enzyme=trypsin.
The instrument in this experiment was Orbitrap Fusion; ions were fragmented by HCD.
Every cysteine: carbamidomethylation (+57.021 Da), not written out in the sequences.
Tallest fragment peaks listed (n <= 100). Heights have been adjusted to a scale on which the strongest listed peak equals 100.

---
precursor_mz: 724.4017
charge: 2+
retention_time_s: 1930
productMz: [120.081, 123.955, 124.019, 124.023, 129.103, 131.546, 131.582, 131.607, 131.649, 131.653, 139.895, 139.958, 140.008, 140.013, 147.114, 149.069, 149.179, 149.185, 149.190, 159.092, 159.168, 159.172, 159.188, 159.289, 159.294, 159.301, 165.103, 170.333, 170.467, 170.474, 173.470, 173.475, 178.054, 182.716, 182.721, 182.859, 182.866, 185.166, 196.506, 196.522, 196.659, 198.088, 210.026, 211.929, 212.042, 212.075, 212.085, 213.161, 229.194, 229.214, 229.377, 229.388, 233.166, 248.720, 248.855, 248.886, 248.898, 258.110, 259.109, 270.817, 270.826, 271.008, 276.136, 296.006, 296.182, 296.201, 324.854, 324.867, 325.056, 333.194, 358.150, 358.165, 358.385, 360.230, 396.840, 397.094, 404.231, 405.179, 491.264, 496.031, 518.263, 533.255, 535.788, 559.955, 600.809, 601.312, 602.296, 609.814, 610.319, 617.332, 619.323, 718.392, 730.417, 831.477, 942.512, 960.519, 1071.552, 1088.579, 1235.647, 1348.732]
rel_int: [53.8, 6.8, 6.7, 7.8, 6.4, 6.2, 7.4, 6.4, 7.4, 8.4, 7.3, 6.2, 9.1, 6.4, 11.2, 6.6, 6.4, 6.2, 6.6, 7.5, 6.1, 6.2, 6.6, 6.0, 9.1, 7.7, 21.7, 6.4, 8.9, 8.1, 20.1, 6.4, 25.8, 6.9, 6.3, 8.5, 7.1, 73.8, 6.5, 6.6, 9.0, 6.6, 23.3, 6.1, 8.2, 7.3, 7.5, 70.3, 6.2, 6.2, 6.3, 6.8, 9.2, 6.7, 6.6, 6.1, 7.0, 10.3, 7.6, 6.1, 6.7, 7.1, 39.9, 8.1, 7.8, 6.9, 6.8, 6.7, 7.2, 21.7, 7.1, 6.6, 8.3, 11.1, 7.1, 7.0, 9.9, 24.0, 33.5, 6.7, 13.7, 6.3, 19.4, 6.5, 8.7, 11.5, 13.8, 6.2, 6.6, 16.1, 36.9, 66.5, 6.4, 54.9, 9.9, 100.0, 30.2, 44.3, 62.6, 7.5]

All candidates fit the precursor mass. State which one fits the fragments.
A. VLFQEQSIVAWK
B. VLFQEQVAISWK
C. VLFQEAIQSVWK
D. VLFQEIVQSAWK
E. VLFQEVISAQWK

D.

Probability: 99%
Interpreted peaks: 120.08 imm F; 129.10 y1-H2O; 147.11 y1; 159.09 imm W; 185.17 a2; 213.16 b2; 258.11 QE internal; 276.14 FQ internal; 333.19 y2; 360.23 b3; 404.23 y3; 405.18 FQE internal; 491.26 y4; 518.26 LFQE internal; 535.79 y9-H2O^2+; 601.31 y5-H2O; 602.30 y5-NH3; 609.81 y10-NH3^2+; 610.32 y10-NH3^2+ 13C; 617.33 b5; 619.32 y5; 718.39 y6; 730.42 b6; 831.48 y7; 942.51 y8-H2O; 960.52 y8; 1071.55 y9-NH3; 1088.58 y9; 1235.65 y10; 1348.73 y11